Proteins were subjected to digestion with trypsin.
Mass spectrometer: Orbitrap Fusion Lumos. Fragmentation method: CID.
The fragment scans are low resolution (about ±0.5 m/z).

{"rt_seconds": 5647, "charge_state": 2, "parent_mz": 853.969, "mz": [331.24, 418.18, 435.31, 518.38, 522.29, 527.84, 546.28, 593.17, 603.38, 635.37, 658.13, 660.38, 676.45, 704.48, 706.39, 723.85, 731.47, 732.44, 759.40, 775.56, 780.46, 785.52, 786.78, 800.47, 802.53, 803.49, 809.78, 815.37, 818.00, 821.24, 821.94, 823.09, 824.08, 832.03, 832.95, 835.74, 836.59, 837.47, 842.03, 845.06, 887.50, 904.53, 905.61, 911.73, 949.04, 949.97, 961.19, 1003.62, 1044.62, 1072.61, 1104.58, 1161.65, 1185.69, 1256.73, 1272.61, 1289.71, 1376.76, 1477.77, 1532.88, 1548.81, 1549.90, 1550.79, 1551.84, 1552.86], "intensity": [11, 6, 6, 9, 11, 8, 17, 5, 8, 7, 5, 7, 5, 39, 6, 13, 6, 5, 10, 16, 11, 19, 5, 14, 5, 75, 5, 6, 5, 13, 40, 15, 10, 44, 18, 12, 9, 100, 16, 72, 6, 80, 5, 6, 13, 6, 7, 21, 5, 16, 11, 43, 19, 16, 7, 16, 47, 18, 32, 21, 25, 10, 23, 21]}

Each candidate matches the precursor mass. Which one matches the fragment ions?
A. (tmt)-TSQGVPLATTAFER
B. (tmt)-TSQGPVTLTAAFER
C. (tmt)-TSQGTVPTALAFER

Answer: C ((tmt)-TSQGTVPTALAFER).

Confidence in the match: 0.99
Peak assignments: {"904.53": "y8", "803.49": "b6", "845.06": "p-18(2+)", "1376.76": "y13", "1161.65": "y11", "704.48": "b5", "1532.88": "b13", "1003.62": "y9", "785.52": "b6-18", "1185.69": "b10", "546.28": "b3", "1289.71": "y12", "1256.73": "b11", "775.56": "a6", "1072.61": "b9", "1104.58": "y10", "522.29": "y4", "331.24": "b1", "518.38": "a3", "603.38": "b4", "1272.61": "y12-17", "635.37": "y5", "706.39": "y6", "418.18": "b2", "887.50": "y8-17", "905.61": "y8 iso1", "1044.62": "a9", "676.45": "a5"}